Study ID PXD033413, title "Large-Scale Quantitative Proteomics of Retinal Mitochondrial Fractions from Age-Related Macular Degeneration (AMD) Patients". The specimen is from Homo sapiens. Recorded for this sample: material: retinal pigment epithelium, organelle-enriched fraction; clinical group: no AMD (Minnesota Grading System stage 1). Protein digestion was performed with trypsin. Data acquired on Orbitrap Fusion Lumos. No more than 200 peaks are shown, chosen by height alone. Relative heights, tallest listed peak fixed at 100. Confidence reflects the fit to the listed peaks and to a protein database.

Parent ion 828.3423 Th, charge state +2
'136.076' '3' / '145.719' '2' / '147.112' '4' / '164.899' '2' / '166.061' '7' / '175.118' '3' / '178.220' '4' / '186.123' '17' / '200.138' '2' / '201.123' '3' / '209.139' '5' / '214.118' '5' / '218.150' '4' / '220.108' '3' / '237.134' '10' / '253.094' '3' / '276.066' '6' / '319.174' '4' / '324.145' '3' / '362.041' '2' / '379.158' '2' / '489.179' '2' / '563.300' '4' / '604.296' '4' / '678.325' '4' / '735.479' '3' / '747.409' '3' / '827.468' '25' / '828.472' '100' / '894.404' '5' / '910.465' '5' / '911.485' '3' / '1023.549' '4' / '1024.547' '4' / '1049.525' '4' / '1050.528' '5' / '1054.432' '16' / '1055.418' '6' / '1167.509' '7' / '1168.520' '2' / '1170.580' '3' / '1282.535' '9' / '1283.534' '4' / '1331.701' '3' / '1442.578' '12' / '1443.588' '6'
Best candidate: NVC[+57.0215]DIC[+57.0215]TDDLMGSR
Conf.: confident, 99%
Modified residues: carbamidomethylation on C3 and carbamidomethylation on C6
Elemental formula: C63H106N20O26S3
Monoisotopic mass: 1654.6749 Da
Intensity explained: 32%
Backbone bonds with an ion: 9 of 13
Observed mass: 1654.670 Da
Order taken from the database: N1-V2, T7-D8, L10-M11, G12-S13
Peak assignments: 175.12 (y1), 186.12 (a2), 214.12 (b2), 276.07 (int(C[+57.0215]D)), 319.17 (y3), 489.18 (b4), 563.30 (y5), 678.33 (y6), 894.40 (y8), 1054.43 (y9), 1167.51 (y10), 1168.52 (y10 isotope), 1282.54 (y11), 1283.53 (y11 isotope), 1442.58 (y12), 1443.59 (y12 isotope)